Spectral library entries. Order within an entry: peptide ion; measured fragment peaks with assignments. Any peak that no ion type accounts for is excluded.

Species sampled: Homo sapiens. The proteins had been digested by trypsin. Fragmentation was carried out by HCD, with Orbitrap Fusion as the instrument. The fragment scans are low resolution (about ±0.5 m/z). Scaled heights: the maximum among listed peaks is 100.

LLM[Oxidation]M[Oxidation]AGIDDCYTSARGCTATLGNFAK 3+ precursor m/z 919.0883
199.13 <100>(a2)  536.30 <78>(y5)  227.15 <74>(b2)  1265.25 <73>(y24++)  821.58 <66>(y8)  129.13 <58>(y1-H2O)  374.21 <55>(b3)  365.30 <55>(y3)  147.11 <53>(y1)  750.52 <52>(y7)
218.18 <46>(y2)  1073.76 <45>(y21-H2O++)  649.36 <45>(y6 or b6)  479.28 <42>(y4)  136.16 <28>(imm Y)
How sure: confident, 99%